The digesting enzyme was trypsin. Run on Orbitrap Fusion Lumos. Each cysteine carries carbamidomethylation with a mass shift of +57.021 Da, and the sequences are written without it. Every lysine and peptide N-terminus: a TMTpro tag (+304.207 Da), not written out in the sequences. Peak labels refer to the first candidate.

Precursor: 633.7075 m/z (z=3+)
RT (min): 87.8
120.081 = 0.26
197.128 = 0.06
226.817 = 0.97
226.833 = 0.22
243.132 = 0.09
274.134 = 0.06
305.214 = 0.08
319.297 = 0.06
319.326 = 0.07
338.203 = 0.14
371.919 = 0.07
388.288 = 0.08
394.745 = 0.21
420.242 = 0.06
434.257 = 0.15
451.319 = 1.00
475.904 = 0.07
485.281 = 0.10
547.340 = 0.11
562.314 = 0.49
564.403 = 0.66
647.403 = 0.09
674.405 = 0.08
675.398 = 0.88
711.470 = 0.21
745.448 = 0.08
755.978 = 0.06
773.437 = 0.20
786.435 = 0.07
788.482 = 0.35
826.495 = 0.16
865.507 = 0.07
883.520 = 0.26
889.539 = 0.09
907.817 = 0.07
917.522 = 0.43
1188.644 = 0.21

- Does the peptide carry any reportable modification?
  Negative.

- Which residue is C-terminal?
  K (lysine).

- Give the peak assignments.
  451.319 [y1], 564.403 [y2], 711.470 [y3], 826.495 [y4], 883.520 [y5], 434.257 [b1], 562.314 [b2], 675.398 [b3], 788.482 [b4], 917.522 [b5], 1188.644 [b8], 865.507 [y5-H2O], 647.403 [a3], 243.132 [internal LE], 120.081 [imm. F], 305.214 [cleaved tag]

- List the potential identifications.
  1. EQLLEVGDFLK (0.99)

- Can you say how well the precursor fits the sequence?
  The error is -0.2 ppm, given a calculated m/z of 633.7076.

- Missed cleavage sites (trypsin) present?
  No missed cleavages.

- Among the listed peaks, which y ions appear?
  y1, y2, y3, y4 and y5.

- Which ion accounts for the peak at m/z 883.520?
  m/z 883.520 is labelled y5, which refers to the last 5 residues (GDFLK), charge 1+.